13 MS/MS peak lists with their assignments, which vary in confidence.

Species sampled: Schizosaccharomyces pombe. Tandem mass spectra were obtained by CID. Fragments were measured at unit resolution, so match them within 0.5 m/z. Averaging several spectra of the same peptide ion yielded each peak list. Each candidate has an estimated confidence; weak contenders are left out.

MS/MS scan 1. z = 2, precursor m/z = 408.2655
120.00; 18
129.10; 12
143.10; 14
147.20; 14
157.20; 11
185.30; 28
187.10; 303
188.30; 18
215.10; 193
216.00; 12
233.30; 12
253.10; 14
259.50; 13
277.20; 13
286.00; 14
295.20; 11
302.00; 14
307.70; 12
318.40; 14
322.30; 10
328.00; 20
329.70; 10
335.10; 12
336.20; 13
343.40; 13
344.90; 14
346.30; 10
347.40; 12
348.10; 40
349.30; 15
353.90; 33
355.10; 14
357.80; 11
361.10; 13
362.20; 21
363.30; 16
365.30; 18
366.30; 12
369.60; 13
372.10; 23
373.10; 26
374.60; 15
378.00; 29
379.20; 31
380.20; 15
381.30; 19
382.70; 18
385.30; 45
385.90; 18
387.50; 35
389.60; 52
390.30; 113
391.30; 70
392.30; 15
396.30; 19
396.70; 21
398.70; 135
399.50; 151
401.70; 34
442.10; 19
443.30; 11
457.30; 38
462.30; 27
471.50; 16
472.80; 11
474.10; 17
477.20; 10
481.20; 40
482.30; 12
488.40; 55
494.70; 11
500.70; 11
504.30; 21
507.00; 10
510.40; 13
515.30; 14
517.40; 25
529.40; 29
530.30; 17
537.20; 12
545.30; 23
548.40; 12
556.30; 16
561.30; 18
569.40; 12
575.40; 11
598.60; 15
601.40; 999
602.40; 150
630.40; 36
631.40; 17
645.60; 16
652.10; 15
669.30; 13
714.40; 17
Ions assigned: 373.10 y3 | 488.40 y4 | 601.40 y5 | 215.10 b2 | 187.10 a2 | 399.50 precursor-H2O²⁺ | 602.40 y5+i
Proposed sequence: TLIDLIK
Confidence: 98%
Modifications: none
Elemental formula: C38H70N8O11
Residues whose order the peaks leave open: T1-L2, L5-K7

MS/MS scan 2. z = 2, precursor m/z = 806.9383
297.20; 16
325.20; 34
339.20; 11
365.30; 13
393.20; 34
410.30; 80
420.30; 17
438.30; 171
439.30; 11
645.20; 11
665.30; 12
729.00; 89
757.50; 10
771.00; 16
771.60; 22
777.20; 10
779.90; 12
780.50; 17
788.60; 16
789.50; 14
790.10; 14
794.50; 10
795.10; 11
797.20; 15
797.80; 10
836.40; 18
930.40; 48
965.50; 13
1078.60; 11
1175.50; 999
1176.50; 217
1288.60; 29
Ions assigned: 1175.50 y10 | 1288.60 y11 | 729.00 y13²⁺ | 325.20 b4 | 438.30 b5 | 420.30 b5-H2O | 410.30 a5 | 439.30 b5+i | 1176.50 y10+i
Proposed sequence: VGPAIPLENYEAALR
Confidence: 99%
Modifications: none
Elemental formula: C73H117N19O22
Residues whose order the peaks leave open: V1-G2, P3-A4, P6-R15

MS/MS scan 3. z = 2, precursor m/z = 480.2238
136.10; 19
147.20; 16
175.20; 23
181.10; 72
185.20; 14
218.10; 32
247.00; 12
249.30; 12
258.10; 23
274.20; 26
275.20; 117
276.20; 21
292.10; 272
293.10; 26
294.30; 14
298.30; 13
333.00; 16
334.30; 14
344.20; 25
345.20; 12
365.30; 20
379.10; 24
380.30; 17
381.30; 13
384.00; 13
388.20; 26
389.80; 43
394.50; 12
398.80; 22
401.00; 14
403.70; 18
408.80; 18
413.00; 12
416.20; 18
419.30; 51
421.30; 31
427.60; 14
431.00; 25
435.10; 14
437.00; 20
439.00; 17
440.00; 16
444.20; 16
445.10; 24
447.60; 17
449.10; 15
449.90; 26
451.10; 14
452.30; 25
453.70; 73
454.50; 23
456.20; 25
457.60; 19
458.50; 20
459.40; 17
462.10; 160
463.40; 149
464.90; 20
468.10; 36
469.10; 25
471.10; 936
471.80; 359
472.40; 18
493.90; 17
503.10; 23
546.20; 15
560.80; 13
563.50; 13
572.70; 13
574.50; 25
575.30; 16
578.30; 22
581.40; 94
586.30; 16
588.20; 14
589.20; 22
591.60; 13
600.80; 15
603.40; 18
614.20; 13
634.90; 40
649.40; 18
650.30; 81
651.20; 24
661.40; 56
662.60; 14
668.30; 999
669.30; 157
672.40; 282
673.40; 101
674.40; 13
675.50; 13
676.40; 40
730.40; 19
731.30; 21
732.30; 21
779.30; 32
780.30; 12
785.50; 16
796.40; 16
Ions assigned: 175.20 y1 | 421.30 y3 | 581.40 y4 | 668.30 y5 | 292.10 b2 | 379.10 b3 | 650.30 y5-H2O | 779.30 y6-NH3 | 275.20 b2-NH3 | 471.10 precursor-H2O²⁺ | 651.20 y5-H2O+i | 780.30 y6-NH3+i
Proposed sequence: YQSC(cam)FVR
Confidence: 99%
Modifications: carbamidomethylation on C4
Elemental formula: C42H62N12O12S
Residues whose order the peaks leave open: Y1-Q2, F5-V6

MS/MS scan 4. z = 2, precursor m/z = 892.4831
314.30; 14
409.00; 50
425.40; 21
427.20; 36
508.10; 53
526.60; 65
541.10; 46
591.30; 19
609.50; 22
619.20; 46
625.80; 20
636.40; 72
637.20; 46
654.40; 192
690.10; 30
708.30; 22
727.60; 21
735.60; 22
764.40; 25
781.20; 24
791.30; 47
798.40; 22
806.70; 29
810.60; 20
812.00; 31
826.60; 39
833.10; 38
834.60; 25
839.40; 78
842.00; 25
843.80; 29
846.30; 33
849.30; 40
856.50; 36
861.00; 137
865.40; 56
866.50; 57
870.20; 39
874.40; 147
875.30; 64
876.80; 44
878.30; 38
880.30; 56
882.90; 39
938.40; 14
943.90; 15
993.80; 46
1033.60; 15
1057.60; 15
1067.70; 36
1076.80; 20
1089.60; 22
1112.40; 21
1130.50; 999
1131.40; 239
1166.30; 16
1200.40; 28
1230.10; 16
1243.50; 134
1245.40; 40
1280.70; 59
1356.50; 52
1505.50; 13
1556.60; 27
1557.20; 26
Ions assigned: 619.20 y4 | 690.10 y5 | 791.30 y6 | 1130.50 y9 | 1243.50 y10 | 1356.50 y11 | 541.10 b5 | 654.40 b6 | 880.30 b8 | 1112.40 y9-H2O | 636.40 b6-H2O | 1131.40 y9+i
Proposed sequence: VQSLLIPEITAWEER
Confidence: 99%
Modifications: none
Elemental formula: C81H130N20O25
Residues whose order the peaks leave open: V1-L4, P7-E8, W12-R15

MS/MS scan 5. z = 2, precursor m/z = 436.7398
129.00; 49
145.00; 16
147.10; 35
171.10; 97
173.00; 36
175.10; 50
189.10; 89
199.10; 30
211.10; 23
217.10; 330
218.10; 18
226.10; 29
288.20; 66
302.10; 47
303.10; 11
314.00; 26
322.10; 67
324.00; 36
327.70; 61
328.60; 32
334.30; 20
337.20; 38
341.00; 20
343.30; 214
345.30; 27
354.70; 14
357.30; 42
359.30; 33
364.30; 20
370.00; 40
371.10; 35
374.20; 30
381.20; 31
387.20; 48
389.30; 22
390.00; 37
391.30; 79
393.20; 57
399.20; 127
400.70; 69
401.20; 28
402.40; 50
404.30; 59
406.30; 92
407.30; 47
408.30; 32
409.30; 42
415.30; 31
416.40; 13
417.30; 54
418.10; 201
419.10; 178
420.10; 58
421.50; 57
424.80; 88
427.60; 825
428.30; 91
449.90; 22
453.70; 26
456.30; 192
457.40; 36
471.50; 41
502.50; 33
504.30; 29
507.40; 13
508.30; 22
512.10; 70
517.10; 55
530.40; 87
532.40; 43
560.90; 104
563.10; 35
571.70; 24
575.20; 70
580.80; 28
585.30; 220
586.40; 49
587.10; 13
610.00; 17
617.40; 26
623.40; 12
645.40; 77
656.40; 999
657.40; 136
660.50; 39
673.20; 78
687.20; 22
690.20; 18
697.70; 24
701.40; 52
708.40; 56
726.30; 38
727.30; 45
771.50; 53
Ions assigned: 147.10 y1 | 343.30 y3 | 456.30 y4 | 585.30 y5 | 656.40 y6 | 771.50 y7 | 217.10 b2 | 288.20 b3 | 417.30 b4 | 530.40 b5 | 726.30 b7 | 199.10 b2-H2O | 399.20 b4-H2O | 708.40 b7-H2O | 189.10 a2 | 427.60 precursor-H2O²⁺ | 457.40 y4+i | 586.40 y5+i | 657.40 y6+i
Proposed sequence: TDAEIPVK
Confidence: 99%
Modifications: none
Elemental formula: C38H65N9O14
Residues whose order the peaks leave open: P6-V7

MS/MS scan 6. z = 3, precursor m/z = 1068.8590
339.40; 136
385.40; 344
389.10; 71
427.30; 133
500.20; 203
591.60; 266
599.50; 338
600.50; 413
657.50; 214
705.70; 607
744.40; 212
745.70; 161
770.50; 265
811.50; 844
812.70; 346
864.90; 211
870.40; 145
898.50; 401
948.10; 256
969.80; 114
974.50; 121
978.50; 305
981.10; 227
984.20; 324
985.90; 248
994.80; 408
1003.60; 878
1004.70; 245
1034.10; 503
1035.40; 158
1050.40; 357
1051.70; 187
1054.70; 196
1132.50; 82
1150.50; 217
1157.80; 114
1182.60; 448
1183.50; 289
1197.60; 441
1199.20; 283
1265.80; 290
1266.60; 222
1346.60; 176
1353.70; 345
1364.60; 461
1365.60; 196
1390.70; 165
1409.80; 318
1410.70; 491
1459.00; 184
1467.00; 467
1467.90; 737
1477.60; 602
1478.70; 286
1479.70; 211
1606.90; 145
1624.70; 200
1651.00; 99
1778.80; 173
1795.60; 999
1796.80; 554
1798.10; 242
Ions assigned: 385.40 y3 | 500.20 y4 | 599.50 y5 | 811.50 y7 | 974.50 y8 | 600.50 y10²⁺ | 1409.80 y12 | 705.70 y12²⁺ | 864.90 y15²⁺ | 744.40 b7 | 978.50 b9 | 1150.50 b11 | 1265.80 b12 | 1364.60 b13 | 1477.60 b14 | 1624.70 b15 | 898.50 b17²⁺ | 1003.60 b19²⁺ | 1197.60 b22²⁺ | 1410.70 b26²⁺ | 1467.00 b27²⁺ | 1054.70 y9-NH3 | 1132.50 b11-H2O | 1346.60 b13-H2O | 1606.90 b15-H2O | 994.80 b19-H2O²⁺ | 1365.60 b13+i | 1478.70 b14+i
Proposed sequence: VIGVDM(ox)ISM(ox)ATDVIM(ox)GNPIQPYPDVDLPR
Confidence: 98%
Modifications: oxidation on M6, oxidation on M9 and oxidation on M15
Elemental formula: C139H226N34O46S3
Residues whose order the peaks leave open: V1-I7, S8-M9, A10-T11, G16-N17, P18-I19, Q20-P21, P23-D24, P28-R29

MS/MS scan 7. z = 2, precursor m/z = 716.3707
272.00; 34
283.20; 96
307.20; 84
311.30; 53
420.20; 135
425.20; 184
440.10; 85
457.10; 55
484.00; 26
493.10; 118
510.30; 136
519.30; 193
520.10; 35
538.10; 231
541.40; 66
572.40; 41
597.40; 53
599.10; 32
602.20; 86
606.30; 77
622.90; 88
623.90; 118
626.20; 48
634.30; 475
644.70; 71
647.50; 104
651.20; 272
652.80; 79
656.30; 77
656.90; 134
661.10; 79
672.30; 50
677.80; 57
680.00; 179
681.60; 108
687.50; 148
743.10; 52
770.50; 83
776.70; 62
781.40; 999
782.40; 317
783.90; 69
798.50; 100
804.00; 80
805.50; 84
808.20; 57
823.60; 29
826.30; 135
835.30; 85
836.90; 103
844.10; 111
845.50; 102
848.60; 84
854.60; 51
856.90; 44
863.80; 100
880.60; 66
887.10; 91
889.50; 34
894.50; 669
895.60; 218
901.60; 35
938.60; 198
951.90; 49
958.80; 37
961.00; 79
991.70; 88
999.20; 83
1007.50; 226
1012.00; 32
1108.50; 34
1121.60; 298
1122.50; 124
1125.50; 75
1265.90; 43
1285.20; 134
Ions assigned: 307.20 y2 | 420.20 y3 | 519.30 y4 | 634.30 y5 | 781.40 y6 | 894.50 y7 | 1007.50 y8 | 1121.60 y9 | 425.20 b3 | 538.10 b4 | 651.20 b5 | 798.50 b6 | 1125.50 b9 | 1108.50 b9-NH3 | 283.20 a2 | 510.30 a4 | 782.40 y6+i | 895.60 y7+i | 1122.50 y9+i
Proposed sequence: YFNLIFDVLC(cam)K
Confidence: 99%
Modifications: carbamidomethylation on C10
Elemental formula: C69H102N14O17S
Residues whose order the peaks leave open: Y1-F2, C10-K11

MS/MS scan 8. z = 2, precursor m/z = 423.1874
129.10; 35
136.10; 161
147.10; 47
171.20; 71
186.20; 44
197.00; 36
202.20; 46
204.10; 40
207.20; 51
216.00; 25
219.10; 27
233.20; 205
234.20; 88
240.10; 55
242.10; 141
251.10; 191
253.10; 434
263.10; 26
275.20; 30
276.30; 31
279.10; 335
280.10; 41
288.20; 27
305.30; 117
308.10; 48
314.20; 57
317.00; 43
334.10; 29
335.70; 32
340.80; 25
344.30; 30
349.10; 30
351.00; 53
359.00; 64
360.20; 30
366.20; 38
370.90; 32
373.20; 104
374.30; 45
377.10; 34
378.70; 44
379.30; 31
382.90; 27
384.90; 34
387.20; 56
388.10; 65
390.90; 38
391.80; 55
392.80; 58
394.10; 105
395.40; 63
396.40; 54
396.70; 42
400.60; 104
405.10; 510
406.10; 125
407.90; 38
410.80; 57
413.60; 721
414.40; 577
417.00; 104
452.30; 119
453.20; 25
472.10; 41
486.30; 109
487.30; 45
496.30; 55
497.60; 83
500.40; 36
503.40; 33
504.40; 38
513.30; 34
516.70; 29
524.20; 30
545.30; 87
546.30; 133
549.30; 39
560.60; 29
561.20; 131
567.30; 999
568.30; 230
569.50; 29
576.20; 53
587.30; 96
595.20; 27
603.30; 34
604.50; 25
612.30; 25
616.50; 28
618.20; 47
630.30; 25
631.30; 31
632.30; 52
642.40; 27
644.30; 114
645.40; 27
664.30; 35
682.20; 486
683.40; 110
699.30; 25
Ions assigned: 147.10 y1 | 234.20 y2 | 305.30 y3 | 452.30 y4 | 567.30 y5 | 682.20 y6 | 279.10 b2 | 394.10 b3 | 612.30 b5 | 699.30 b6 | 129.10 y1-H2O | 288.20 y3-NH3 | 549.30 y5-H2O | 664.30 y6-H2O | 251.10 a2 | 453.20 y4+i | 568.30 y5+i
Proposed sequence: YDDFASK
Confidence: 99%
Modifications: none
Elemental formula: C38H52N8O14
Residues whose order the peaks leave open: none

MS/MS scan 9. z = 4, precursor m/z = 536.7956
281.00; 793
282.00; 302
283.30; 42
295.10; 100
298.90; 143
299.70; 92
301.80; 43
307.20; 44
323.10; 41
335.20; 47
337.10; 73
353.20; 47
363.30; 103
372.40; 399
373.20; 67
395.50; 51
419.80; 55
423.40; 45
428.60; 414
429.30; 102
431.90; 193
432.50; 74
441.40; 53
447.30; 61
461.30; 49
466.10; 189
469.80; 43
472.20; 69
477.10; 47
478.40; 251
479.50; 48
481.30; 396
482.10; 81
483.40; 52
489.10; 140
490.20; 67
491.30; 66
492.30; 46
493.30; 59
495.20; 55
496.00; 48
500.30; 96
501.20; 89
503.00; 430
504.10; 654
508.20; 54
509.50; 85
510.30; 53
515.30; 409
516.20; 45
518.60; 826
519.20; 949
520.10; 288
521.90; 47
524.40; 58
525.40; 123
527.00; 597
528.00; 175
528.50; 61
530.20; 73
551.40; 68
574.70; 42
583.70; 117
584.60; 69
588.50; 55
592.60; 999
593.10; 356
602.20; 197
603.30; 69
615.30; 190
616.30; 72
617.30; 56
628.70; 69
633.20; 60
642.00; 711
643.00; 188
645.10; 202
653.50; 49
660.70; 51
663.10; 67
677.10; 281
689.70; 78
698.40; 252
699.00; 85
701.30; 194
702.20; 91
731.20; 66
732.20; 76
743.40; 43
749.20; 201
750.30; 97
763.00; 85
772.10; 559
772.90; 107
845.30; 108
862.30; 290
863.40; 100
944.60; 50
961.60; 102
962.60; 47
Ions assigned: 615.30 y5 | 743.40 y6 | 478.40 y8²⁺ | 592.60 y10²⁺ | 642.00 y11²⁺ | 698.40 y12²⁺ | 466.10 y12³⁺ | 772.10 y13²⁺ | 515.30 y13³⁺ | 489.10 b4 | 602.20 b5 | 749.20 b6 | 862.30 b7 | 961.60 b8 | 645.10 b11²⁺ | 701.30 b12²⁺ | 845.30 b7-NH3 | 428.60 y7²⁺ or y11³⁺ | 603.30 b5+i | 616.30 y5+i | 750.30 b6+i | 863.40 b7+i | 962.60 b8+i
Proposed sequence: TC(cam)NLIFIVLDVLKPM(ox)SHK
Confidence: 99%
Modifications: carbamidomethylation on C2 and oxidation on M15
Elemental formula: C97H162N24O26S2
Residues whose order the peaks leave open: T1-L4, L9-D10, P14-K18

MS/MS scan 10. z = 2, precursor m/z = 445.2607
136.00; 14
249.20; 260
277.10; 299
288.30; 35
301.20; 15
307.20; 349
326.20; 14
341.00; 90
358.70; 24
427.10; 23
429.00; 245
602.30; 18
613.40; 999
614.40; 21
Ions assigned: 288.30 y2 | 613.40 y5 | 307.20 y5²⁺ | 277.10 b2 | 602.30 b5 | 249.20 a2 | 614.40 y5+i
Proposed sequence: YIPLDLR
Confidence: 90%
Modifications: none
Elemental formula: C42H68N10O11
Residues whose order the peaks leave open: Y1-I2, P3-D5, L6-R7

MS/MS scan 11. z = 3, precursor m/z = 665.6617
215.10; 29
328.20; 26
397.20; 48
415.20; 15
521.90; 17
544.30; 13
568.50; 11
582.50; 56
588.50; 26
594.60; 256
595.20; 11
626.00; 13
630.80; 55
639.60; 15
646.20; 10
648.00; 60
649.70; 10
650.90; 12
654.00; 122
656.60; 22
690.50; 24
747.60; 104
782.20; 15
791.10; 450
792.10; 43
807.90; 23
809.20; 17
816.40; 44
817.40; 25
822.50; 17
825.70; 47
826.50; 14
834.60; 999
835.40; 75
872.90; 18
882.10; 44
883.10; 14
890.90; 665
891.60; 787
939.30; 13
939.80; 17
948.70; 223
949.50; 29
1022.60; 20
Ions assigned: 690.50 y11²⁺ | 747.60 y12²⁺ | 791.10 y13²⁺ | 834.60 y14²⁺ | 890.90 y15²⁺ | 594.60 y15³⁺ | 948.70 y16²⁺ | 215.10 b2 | 328.20 b3 | 882.10 y15-H2O²⁺
Proposed sequence: VDISSNEDISLYDFLHK
Confidence: 99%
Modifications: none
Elemental formula: C89H135N21O31
Residues whose order the peaks leave open: E7-K17

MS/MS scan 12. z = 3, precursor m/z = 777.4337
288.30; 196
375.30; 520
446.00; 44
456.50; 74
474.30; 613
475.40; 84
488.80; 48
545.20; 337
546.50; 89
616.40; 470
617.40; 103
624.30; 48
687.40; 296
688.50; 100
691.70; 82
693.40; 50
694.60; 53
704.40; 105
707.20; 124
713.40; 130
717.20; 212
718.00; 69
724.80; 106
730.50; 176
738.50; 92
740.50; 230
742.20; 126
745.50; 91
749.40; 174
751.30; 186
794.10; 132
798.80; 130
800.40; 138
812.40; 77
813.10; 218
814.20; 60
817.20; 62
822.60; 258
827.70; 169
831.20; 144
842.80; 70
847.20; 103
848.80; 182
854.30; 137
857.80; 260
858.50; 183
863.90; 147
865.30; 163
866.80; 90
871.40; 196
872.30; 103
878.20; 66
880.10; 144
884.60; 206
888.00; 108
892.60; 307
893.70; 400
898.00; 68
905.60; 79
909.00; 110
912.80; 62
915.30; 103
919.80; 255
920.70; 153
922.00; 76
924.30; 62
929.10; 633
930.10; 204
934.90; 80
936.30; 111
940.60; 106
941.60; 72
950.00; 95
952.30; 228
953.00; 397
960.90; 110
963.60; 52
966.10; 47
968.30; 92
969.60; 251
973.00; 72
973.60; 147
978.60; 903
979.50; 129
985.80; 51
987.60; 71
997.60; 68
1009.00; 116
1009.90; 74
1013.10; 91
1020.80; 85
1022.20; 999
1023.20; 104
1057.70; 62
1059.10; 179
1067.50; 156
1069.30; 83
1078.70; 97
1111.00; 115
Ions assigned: 288.30 y2 | 375.30 y3 | 474.30 y4 | 545.20 y5 | 616.40 y6 | 687.40 y7 | 800.40 y8 | 871.40 y9 | 1067.50 b10 | 730.50 b14²⁺ | 822.60 b16²⁺ | 893.70 b18²⁺ | 978.60 b20²⁺ | 1022.20 b21²⁺ | 1078.70 b22²⁺ | 617.40 y6+i | 688.50 y7+i | 872.30 y9+i
Proposed sequence: TILFGEHAVVYGATALAAAVSLR
Confidence: 99%
Modifications: none
Elemental formula: C107H172N28O30
Residues whose order the peaks leave open: T1-V10, Y11-T14

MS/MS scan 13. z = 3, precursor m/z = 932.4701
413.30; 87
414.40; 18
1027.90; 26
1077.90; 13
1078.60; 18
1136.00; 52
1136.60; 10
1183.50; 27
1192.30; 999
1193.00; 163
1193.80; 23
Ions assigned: 413.30 y4 | 1027.90 b21²⁺ | 1136.00 b23²⁺ | 1192.30 b24²⁺ | 414.40 y4+i
Proposed sequence: SVSRQNAAPAPTASSFAHTTATDIPPSI
Confidence: 60%
Runners-up: something else - 40%